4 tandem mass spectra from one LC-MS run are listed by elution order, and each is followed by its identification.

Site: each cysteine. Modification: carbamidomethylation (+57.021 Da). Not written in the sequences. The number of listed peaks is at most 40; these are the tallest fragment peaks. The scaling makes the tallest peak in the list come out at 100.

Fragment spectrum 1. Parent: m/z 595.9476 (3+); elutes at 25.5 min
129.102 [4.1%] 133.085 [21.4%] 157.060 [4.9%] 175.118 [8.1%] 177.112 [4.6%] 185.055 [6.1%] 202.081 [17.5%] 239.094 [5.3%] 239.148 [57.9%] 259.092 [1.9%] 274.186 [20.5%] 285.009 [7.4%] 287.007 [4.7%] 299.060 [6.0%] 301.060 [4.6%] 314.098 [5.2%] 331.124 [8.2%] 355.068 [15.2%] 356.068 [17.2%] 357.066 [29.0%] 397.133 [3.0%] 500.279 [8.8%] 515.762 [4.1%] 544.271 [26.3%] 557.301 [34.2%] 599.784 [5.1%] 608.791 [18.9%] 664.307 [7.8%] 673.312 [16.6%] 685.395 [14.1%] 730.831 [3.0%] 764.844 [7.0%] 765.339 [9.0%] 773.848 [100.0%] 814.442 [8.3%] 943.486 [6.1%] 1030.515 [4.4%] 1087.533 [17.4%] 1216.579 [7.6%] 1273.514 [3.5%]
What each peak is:
175.118,y1 +R
274.186,y2 +V
500.279,y4 +PE
557.301,y5 +G
685.395,y6 +K
814.442,y7 +E
943.486,y8 +E
1030.515,y9 +S
515.762,y9 2+
1087.533,y10 +G
544.271,y10 2+
1216.579,y11 +E
608.791,y11 2+
673.312,y12 2+ +E
773.848,y14 2+ +SN
599.784,y11-H2O 2+
664.307,y12-H2O 2+
764.844,y14-H2O 2+
765.339,y14-NH3 2+
202.081,internal SN
259.092,internal EE
331.124,internal SNE
What it could be: {"(pyro)-QKSNEEGSEEKGPEVR": "high"}
Elemental formula: C72H116N22O31
Matched intensity: 63%
Species: Homo sapiens
Measured neutral mass: 1784.821 Da

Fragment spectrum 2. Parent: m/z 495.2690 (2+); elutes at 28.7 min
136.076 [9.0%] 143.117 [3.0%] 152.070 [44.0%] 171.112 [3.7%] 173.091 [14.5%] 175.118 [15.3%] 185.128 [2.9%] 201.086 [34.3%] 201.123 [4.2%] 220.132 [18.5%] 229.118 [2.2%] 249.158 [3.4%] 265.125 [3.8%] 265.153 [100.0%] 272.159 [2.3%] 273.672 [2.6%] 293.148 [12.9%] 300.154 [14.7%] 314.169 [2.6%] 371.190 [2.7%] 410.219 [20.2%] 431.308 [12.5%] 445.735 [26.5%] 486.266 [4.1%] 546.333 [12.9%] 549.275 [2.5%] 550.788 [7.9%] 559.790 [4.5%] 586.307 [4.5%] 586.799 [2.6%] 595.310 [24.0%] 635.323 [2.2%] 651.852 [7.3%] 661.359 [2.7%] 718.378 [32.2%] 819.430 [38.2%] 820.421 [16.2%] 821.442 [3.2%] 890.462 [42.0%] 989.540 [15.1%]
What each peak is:
175.118,y1 +R
431.308,y3 +KK
546.333,y4 +D
273.672,y4 2+
661.359,y5 +D
718.378,y6 +G
819.430,y7 +T
410.219,y7 2+
890.462,y8 +A
445.735,y8 2+
171.112,b2 +VA
272.159,b3 +T
265.153,y4-NH3 2+
143.117,a2
486.266,precursor-H2O 2+
173.091,internal AT
What it could be: {"VATGDDKKR": "very high"}
Elemental formula: C40H72N14O15
Matched intensity: 58%
Species: Homo sapiens
Measured neutral mass: 988.523 Da

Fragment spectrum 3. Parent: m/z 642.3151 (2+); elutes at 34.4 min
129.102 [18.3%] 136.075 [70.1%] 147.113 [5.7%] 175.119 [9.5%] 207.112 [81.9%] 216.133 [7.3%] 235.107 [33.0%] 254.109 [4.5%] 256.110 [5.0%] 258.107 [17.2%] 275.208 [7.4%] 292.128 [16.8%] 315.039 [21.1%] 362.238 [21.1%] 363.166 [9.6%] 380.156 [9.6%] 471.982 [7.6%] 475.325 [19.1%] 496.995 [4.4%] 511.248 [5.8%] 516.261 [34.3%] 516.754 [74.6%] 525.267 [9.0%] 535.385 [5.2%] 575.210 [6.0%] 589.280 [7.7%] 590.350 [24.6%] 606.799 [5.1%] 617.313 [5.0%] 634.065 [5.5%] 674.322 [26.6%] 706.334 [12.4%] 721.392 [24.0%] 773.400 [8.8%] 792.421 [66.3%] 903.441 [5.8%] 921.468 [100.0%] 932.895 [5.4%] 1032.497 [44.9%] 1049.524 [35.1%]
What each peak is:
147.113,y1 +K
275.208,y2 +K
362.238,y3 +S
475.325,y4 +I
590.350,y5 +D
721.392,y6 +M
792.421,y7 +A
921.468,y8 +E
1049.524,y9 +Q
525.267,y9 2+
606.799,y10 2+ +Y
235.107,b2 +AY
363.166,b3 +Q
129.102,y1-H2O
1032.497,y9-NH3
516.261,y9-H2O 2+
516.754,y9-NH3 2+
207.112,a2
216.133,internal SK
258.107,internal QE
292.128,internal YQ
136.075,immonium Y
What it could be: {"AYQEAMDISKK": "very high"}
Elemental formula: C55H90N14O19S
Matched intensity: 82%
Species: Homo sapiens
Measured neutral mass: 1282.616 Da

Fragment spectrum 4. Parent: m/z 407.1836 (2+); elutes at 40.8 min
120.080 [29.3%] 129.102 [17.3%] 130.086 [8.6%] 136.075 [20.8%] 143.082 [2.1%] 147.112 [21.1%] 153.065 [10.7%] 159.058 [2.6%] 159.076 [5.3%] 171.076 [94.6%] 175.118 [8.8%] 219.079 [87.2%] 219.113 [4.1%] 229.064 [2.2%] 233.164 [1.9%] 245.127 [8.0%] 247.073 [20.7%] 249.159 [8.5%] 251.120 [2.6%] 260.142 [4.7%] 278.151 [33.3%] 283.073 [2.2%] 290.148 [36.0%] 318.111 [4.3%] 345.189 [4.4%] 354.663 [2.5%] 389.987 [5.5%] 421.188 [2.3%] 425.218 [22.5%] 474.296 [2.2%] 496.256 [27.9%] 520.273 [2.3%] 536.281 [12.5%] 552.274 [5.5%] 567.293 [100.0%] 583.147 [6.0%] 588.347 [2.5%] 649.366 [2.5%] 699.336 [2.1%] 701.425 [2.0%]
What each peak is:
147.112,y1 +K
278.151,y2 +M
425.218,y3 +F
496.256,y4 +A
567.293,y5 +A
247.073,b2 +DM
318.111,b3 +A
129.102,y1-H2O
130.086,y1-NH3
260.142,y2-H2O
229.064,b2-H2O
219.079,a2
143.082,internal AA
219.113,internal AF
290.148,internal AAF
421.188,internal MAAF
120.080,immonium F
What it could be: {"DMAAFMK": "very high"}
Elemental formula: C35H56N8O10S2
Matched intensity: 66%
Species: Homo sapiens
Measured neutral mass: 812.353 Da

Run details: Sample: Homo sapiens. Fragmentation: HCD.